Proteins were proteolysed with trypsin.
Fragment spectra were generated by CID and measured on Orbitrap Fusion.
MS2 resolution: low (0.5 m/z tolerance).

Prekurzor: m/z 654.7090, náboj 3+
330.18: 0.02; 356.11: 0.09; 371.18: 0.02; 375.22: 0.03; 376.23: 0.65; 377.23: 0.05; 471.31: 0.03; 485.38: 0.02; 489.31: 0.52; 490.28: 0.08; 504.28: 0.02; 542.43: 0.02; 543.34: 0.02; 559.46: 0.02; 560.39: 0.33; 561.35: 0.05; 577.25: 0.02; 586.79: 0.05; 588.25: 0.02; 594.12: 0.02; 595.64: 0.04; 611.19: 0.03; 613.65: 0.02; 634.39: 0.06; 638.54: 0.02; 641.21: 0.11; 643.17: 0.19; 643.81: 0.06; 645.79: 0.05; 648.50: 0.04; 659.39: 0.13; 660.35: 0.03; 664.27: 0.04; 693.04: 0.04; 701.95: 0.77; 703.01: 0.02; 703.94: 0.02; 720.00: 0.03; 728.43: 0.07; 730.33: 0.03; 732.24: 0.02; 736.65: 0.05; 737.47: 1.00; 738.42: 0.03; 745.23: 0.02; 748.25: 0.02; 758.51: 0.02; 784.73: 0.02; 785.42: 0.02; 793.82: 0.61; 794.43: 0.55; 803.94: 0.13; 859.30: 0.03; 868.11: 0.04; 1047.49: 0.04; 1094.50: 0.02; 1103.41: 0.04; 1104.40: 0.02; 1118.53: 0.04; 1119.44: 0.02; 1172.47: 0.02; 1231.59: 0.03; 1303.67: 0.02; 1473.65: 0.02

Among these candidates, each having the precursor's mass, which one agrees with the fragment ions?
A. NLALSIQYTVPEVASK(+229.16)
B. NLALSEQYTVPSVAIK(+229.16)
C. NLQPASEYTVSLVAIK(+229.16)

C; NLQPASEYTVSLVAIK(+229.16). Per candidate, the matched b and y ions number 5 for A, 10 for B and 14 for C.

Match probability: 99%
Fragment matches:
- 356.11: b3
- 376.23: y1
- 377.23: y1 M+1
- 471.31: y2-H2O
- 489.31: y2
- 490.28: y2 M+1
- 542.43: y3-H2O
- 560.39: y3
- 561.35: y3 M+1
- 586.79: b11-H2O++
- 611.19: b6
- 643.17: b12-H2O++
- 659.39: y4
- 660.35: y4 M+1
- 701.95: b13++
- 720.00: y11++
- 728.43: b14-H2O++
- 737.47: b14++
- 793.82: b15++
- 803.94: y13++
- 868.11: y14++
- 1103.41: b10
- 1104.40: b10 M+1
- 1172.47: b11-H2O
- 1303.67: b12